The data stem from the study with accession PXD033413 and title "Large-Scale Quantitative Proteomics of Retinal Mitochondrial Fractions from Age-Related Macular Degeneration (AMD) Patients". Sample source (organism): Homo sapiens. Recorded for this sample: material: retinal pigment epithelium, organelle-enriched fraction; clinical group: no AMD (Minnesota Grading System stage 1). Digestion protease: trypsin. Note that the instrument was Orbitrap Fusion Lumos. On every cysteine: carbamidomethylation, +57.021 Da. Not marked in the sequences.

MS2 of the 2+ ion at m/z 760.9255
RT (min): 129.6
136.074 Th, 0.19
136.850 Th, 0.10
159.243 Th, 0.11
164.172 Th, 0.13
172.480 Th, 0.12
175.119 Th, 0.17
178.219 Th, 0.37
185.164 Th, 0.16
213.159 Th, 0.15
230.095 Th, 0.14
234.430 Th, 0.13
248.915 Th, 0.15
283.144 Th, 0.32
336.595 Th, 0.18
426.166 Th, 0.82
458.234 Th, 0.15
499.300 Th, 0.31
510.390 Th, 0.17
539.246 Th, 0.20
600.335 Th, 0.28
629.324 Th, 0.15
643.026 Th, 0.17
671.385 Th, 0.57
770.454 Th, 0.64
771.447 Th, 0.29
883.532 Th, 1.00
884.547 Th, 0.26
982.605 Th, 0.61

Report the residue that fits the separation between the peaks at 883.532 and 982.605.
The residue matching the gap of 99.073 is valine (V), residue mass 99.068.

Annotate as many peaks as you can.
175.119 is y1; 499.300 is y4; 671.385 is y6; 770.454 is y7; 883.532 is y8; 982.605 is y9; 426.166 is b3; 539.246 is b4; 283.144 is a2; 185.164 is int(IV-CO); 213.159 is int(IV); 136.074 is imm(Y)

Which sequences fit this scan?
1) FYDIVLVATPLNR, 0.99

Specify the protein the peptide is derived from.
Prenylcysteine oxidase 1 (PCYOX1, Q9UHG3), residues 307 to 319.

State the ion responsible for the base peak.
What appears at m/z 883.532 is y8, namely the last 8 residues (LVATPLNR), charge 1+.